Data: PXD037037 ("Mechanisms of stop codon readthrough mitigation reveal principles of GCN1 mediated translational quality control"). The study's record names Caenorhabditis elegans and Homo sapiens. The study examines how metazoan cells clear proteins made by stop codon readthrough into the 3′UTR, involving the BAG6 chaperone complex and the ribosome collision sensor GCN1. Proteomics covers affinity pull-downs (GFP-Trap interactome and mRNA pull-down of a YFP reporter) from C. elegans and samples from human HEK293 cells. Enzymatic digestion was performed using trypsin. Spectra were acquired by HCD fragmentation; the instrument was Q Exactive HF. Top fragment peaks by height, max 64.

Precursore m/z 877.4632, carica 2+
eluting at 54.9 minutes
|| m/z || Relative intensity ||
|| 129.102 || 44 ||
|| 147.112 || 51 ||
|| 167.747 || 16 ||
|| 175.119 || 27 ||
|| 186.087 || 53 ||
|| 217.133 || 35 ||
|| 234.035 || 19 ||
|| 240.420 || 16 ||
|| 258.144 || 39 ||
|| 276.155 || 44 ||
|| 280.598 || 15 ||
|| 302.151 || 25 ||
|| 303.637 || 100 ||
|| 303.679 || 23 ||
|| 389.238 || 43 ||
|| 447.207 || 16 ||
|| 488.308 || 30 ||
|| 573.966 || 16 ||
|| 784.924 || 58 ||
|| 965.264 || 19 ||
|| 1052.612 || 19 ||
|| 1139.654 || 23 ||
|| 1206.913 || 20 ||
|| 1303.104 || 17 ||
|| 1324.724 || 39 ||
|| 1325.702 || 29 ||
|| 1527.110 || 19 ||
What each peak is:
147.112 → y1 +K
276.155 → y2 +E
389.238 → y3 +L
488.308 → y4 +V
1052.612 → y9
1324.724 → y13
784.924 → y15^2 +PF
186.087 → b2 +AN
129.102 → y1-18
258.144 → y2-18
302.151 → internal PFG
Suggested sequence: ANPFGGASHAK[Carboxymethyl]GIVLEK [0.70]
Observed mass: 1752.912 Da